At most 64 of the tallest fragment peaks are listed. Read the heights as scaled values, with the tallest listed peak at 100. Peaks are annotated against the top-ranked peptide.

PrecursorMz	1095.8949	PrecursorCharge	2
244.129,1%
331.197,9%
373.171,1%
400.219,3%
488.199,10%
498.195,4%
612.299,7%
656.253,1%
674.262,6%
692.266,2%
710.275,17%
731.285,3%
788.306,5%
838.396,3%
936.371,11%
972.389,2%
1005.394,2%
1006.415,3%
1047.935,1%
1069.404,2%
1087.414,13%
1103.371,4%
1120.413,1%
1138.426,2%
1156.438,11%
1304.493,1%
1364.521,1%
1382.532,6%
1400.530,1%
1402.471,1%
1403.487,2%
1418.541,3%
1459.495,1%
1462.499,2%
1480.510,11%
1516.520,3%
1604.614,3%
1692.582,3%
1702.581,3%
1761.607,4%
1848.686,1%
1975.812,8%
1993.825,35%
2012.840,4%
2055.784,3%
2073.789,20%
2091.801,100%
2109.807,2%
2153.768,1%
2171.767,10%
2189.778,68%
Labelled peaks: b2 244.13; y3 331.20; b3 373.17; y4-H3PO4 400.22; b4 488.20; y4 498.20; y6-H3PO4 612.30; b6-H2O 656.25; b6 674.26; y6-H2O 692.27; y6 710.28; b7 731.29; b8 788.31; y8-H3PO4 838.40; y8 936.37; b10 972.39; y9-H3PO4 1005.39; b11-H2O 1069.40; b11 1087.41; y9 1103.37; y10-H3PO4 1120.41; b12-H3PO4 1156.44; y12-H3PO4 1304.49; b14-H3PO4 1382.53; y12 1402.47; y14-H3PO4 1418.54; y13 1459.50; b14-H2O 1462.50; b14 1480.51; y14 1516.52; y16-H3PO4 1604.61; b16 1692.58; y16 1702.58; b17-H3PO4 1761.61; y18-H3PO4 1848.69; prec 2189.78
Call: KDEDGEGGPSDS(+79.97)PEPDS(+79.97)PSK isolated at M+1 (secure, 99%)
Chemical formula: C81H126N22O45P2 | Calculated monoisotopic mass: 2188.7723 Da | From protein: Class II aldolase/adducin N-terminal domain-containing protein (A0A913WXE9) | Residues: 562-581 | Taxon: Exaiptasia diaphana | Residues whose order the peaks leave open: K1-D2, G5-E6, P9-S10, P13-E14, P15-D16, P18-K20

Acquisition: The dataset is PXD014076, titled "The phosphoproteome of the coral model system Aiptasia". Origin (species): Exaiptasia diaphana. Urea lysis, FASP trypsin/Lys-C digestion, high pH reversed-phase fractionation, TiO2 phosphopeptide enrichment, nanoLC on C18 with Q Exactive HF (DDA) or Orbitrap Fusion Lumos (DIA). Conditions of this sample: material: whole anemones; extract: TiO2 phosphopeptide enrichment after high pH fractionation. For digestion, trypsin was used. Fragments with a clear isotope pattern were recalculated as singly charged ions.